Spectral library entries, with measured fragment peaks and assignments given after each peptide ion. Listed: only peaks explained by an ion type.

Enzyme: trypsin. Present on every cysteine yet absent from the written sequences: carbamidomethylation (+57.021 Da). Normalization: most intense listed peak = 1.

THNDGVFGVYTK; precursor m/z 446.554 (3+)
```text
110.071=0.172 (immonium H)
120.081=1.000 (immonium F)
129.102=0.481 (y1-H2O+)
130.086=0.138 (y1-NH3+)
136.076=0.359 (immonium Y)
147.112=0.283 (y1+)
205.097=0.062 (int FG)
230.151=0.038 (y2-H2O+)
239.114=0.135 (b2+)
248.160=0.169 (y2+)
263.105=0.046 (b5++)
304.164=0.062 (int GVF)
357.692=0.125 (y6++)
411.223=0.150 (y3+)
510.293=0.063 (y4+)
525.203=0.286 (b5+)
567.313=0.335 (y5+)
596.277=0.077 (b11++)
624.271=0.183 (b6+)
714.380=0.228 (y6+)
```
Confidence in the match: 0.99

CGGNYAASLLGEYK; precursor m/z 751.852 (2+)
```text
129.102=0.847 (y1-H2O+)
130.086=0.215 (y1-NH3+)
133.043=0.230 (a1+)
136.076=1.000 (immonium Y)
147.113=0.372 (y1+)
218.059=0.155 (b2+)
275.081=0.190 (b3+)
310.176=0.207 (y2+)
389.122=0.135 (b4+)
496.240=0.207 (y4+)
535.158=0.150 (b5-NH3+)
609.319=0.145 (y5+)
809.427=0.163 (y7+)
880.474=0.294 (y8+)
951.517=0.330 (y9+)
1114.566=0.150 (y10+)
1176.510=0.105 (b12-NH3+)
```
Confidence in the match: 0.99

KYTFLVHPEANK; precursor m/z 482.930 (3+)
```text
102.055=0.077 (immonium E)
110.072=0.613 (immonium H)
120.081=0.215 (immonium F)
129.102=1.000 (y1-H2O+)
130.086=0.154 (y1-NH3+)
136.076=0.740 (immonium Y)
147.113=0.259 (y1+)
221.128=0.104 (int TF-CO)
237.123=0.060 (int YT-CO)
247.110=0.070 (int YT-H2O)
249.123=0.134 (int TF)
261.156=0.073 (y2+)
265.118=0.066 (int YT)
279.647=0.123 (y5++)
298.139=0.061 (int PEA)
332.194=0.069 (y3+)
348.178=0.071 (y6++)
477.254=0.077 (p-NH3+++)
527.786=0.063 (y9++)
558.287=0.476 (y5+)
578.312=0.126 (y10++)
653.359=0.075 (b5+)
659.839=0.102 (y11++)
677.332=0.083 (y6-H2O+)
695.345=0.144 (y6+)
752.437=0.079 (b6+)
794.412=0.198 (y7+)
```
Confidence in the match: 0.99

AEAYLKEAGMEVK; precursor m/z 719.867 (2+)
```text
102.055=0.040 (immonium E)
129.102=1.000 (y1-H2O+)
130.086=0.178 (y1-NH3+)
136.076=0.623 (immonium Y)
147.113=0.327 (y1+)
173.092=0.107 (a2+)
201.087=0.233 (b2+)
246.181=0.198 (y2+)
272.124=0.245 (b3+)
407.193=0.083 (a4+)
435.187=0.083 (b4+)
584.301=0.050 (y10++)
619.828=0.169 (y11++)
634.325=0.078 (y6+)
684.339=0.036 (y12++)
763.364=0.135 (y7+)
891.457=0.191 (y8+)
1004.546=0.156 (y9+)
1193.539=0.075 (b11+)
1238.645=0.041 (y11+)
```
Confidence in the match: 0.99

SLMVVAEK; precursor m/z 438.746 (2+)
```text
72.081=0.143 (immonium V)
84.045=0.053 (immonium E-H2O)
84.081=0.172 (immonium K-NH3)
86.097=0.630 (immonium L/I)
102.055=0.053 (immonium E)
104.053=0.177 (immonium M)
129.102=0.335 (y1-H2O+)
130.087=0.073 (y1-NH3+)
143.118=0.045 (int VA-CO)
147.113=0.172 (y1+)
171.113=0.046 (int VA)
171.149=0.012 (int VV-CO)
173.128=1.000 (a2+)
183.113=0.015 (b2-H2O+)
199.144=0.012 (int VV)
201.089=0.013 (int AE)
201.123=0.275 (b2+)
203.121=0.071 (int MV-CO)
231.116=0.071 (int MV)
258.145=0.044 (y2-H2O+)
276.155=0.058 (y2+)
330.185=0.051 (int MVV)
332.163=0.014 (b3+)
347.192=0.140 (y3+)
399.222=0.012 (int VVAE)
401.220=0.028 (int MVVA)
446.261=0.120 (y4+)
545.331=0.128 (y5+)
676.370=0.211 (y6+)
```
Confidence in the match: 0.99